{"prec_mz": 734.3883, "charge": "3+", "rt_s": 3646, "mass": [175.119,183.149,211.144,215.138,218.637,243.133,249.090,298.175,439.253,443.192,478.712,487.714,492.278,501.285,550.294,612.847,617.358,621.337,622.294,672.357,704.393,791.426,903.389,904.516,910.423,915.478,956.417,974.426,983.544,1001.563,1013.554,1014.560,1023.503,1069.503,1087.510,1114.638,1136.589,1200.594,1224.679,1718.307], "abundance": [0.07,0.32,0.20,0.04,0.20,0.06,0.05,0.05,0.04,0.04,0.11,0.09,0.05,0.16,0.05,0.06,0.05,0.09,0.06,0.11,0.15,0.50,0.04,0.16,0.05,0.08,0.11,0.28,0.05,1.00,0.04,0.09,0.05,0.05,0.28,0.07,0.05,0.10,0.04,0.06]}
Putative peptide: TM[Oxidation]LDSHTTAILPLSSSELIR 0.99
Modifications: oxidation on M2 | Elemental formula: C94H161N25O33S | Theoretical neutral mass: 2200.1409 Da | Bonds covered: 10 of 19 | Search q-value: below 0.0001 | Protein match: GH08048p (Dmel\CG1774, Q9V9W4) | Neutral mass: 2200.143 Da | Residues whose order the peaks leave open: T1-M2, L3-T8, S16-I19
Peak annotations: y1 at 175.119 | LP-CO internal at 183.149 | LP internal at 211.144 | EL-CO internal at 215.138 | EL internal at 243.133 | b2 at 249.090 | b3-CH4SO at 298.175 | b8-H2O^2 at 443.192 | b9-H2O^2 at 478.712 | b9^2 at 487.714 | y9-H2O^2 at 492.278 | y9^2 at 501.285 | y5 at 617.358 | y6 at 704.393 | y7 at 791.426 | b8 at 903.389 | y8 at 904.516 | b9-CH4SO at 910.423 | b9-H2O at 956.417 | b9 at 974.426 | y9-H2O at 983.544 | y9 at 1001.563 | b10-H2O at 1069.503 | b10 at 1087.510 | y10 at 1114.638 | b11-CH4SO at 1136.589 | b11 at 1200.594

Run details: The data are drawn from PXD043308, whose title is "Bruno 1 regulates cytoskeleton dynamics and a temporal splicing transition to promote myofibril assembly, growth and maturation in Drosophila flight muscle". This one is from Drosophila melanogaster. The peptides come from proteins digested with trypsin. Fragmentation: HCD; instrument: Q Exactive HF.